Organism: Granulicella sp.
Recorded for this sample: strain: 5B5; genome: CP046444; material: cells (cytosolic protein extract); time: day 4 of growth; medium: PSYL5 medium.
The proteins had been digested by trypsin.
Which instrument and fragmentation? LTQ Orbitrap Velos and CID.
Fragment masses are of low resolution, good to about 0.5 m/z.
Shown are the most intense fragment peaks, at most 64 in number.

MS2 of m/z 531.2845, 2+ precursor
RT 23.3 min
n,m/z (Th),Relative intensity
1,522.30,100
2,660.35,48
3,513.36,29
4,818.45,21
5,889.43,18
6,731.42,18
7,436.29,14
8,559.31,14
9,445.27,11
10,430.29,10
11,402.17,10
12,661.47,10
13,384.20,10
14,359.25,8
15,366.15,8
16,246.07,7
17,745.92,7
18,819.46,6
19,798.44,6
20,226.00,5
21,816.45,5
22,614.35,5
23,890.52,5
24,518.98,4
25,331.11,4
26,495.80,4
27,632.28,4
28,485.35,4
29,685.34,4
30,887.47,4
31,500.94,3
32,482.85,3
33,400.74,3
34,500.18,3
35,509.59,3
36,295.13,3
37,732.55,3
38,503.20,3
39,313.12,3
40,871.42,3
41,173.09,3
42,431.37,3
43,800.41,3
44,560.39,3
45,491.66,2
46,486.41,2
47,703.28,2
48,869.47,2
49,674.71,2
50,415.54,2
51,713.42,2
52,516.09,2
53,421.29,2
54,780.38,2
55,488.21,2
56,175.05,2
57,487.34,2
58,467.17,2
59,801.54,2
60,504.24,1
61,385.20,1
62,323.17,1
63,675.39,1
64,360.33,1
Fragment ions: 246.07 [y2+ +AR]; 359.25 [y3+ +L]; 430.29 [y4+ +A]; 559.31 [y5+ +E]; 660.35 [y6+ +T]; 731.42 [y7+ +A]; 818.45 [y8+ +S]; 889.43 [y9+ +A]; 445.27 [y9++]; 495.80 [y10++ +T]; 173.09 [b2+ +AT]; 331.11 [b4+ +AS]; 402.17 [b5+ +A]; 503.20 [b6+ +T]; 632.28 [b7+ +E]; 703.28 [b8+ +A]; 816.45 [b9+ +L]; 887.47 [b10+ +A]; 800.41 [y8-H2O+]; 871.42 [y9-H2O+]; 436.29 [y9-H2O++]; 313.12 [b4-H2O+]; 384.20 [b5-H2O+]; 614.35 [b7-H2O+]; 685.34 [b8-H2O+]; 798.44 [b9-H2O+]; 869.47 [b10-H2O+]; 522.30 [prec-H2O++]; 360.33 [y3+ iso1]; 385.20 [b5-H2O+ iso1]; 431.37 [y4+ iso1]; 560.39 [y5+ iso1]; 661.47 [y6+ iso1]; 732.55 [y7+ iso1]; 801.54 [y8-H2O+ iso1]; 819.46 [y8+ iso1]; 890.52 [y9+ iso1]
Best candidate: ATASATEALAR, probability 99%
Modifications: none | Formula: C43H76N14O17 | Theoretical neutral mass: 1060.5513 Da | Precursor mass error: +3.0 ppm | Bond coverage: 10 of 10 | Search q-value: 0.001 | Neutral mass: 1060.554 Da